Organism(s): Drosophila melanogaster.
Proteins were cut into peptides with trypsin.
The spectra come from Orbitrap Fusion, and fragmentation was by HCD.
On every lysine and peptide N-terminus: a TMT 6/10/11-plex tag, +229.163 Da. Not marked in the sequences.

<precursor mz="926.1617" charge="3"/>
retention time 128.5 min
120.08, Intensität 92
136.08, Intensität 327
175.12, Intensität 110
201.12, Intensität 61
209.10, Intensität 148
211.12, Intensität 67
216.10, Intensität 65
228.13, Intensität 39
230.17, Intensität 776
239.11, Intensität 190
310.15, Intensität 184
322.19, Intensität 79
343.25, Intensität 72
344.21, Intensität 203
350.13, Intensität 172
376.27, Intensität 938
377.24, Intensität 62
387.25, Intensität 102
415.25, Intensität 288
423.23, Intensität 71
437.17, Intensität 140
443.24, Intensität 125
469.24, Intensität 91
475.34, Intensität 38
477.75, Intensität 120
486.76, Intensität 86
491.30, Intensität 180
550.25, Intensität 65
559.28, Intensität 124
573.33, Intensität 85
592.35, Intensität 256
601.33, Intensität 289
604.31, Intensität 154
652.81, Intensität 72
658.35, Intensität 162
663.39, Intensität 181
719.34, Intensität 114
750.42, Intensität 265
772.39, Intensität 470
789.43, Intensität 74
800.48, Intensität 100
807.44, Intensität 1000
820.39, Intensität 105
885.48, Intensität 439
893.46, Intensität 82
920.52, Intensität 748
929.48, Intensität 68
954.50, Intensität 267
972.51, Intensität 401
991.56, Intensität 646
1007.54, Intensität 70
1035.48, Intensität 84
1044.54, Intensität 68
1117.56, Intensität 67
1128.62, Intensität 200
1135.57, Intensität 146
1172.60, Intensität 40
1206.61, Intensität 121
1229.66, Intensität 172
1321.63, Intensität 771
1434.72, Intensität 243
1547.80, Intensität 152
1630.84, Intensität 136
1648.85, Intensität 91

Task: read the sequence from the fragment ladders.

Precursor neutral mass is 2775.463 Da (m/z 926.1617, charge state 3+).

y ions, from the C-terminus, starting at water plus a proton (19.018):
y1 376.27: +357.25 = K(+229.16)
y2 491.30: +115.03 = D
y3 592.35: +101.05 = T
y4 663.39: +71.04 = A
y5 750.42: +87.03 = S
y6 807.44: +57.02 = G
y7 920.52: +113.08 = L/I
y8 991.56: +71.04 = A
y9 1128.62: +137.06 = H
y10 1229.66: +101.04 = T
Between the last y ion and the whole peptide (MH+): 1546.81 = an unresolved gap

The b-ion series, read from the N-terminus, with a start of 1.007 (one proton):
b1 344.21: +343.20 = N with the terminal +229.16
b2 415.25: +71.04 = A
b3 601.33: +186.08 = W
b4 658.35: +57.02 = G
b5 772.39: +114.04 = N
b6 885.48: +113.09 = L/I
b7 972.51: +87.03 = S
b8 1135.57: +163.06 = Y
b9 1206.61: +71.04 = A
b10 1321.63: +115.02 = D
b11 1434.72: +113.09 = L/I
b12 1547.80: +113.08 = L/I
b13 1648.85: +101.05 = T

Peptide: NAWGNLSYADLITHAIGSATDK | calculated mass: 2775.460 Da. Note that the steps do not separate L from I.

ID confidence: almost certain
Explained peaks: 136.08 = imm. Y | 201.12 = int LS | 209.10 = int HA | 211.12 = int TH-CO | 216.10 = int GSA | 228.13 = int NL | 230.17 = intact tag | 239.11 = int TH | 310.15 = int THA | 322.19 = int HAI | 344.21 = b1 | 350.13 = int YAD | 376.27 = y1 | 387.25 = a2 | 415.25 = b2 | 423.23 = int ITHA | 437.17 = int SYAD | 491.30 = y2 | 573.33 = a3 | 592.35 = y3 | 601.33 = b3 | 658.35 = b4 | 663.39 = y4 | 750.42 = y5 | 772.39 = b5 | 789.43 = y6-H2O | 807.44 = y6 | 885.48 = b6 | 893.46 = b14^2 | 920.52 = y7 | 954.50 = b7-H2O | 972.51 = b7 | 991.56 = y8 | 1117.56 = b8-H2O | 1128.62 = y9 | 1135.57 = b8 | 1172.60 = y20-H2O^2 | 1206.61 = b9 | 1229.66 = y10 | 1321.63 = b10 | 1434.72 = b11 | 1547.80 = b12 | 1630.84 = b13-H2O | 1648.85 = b13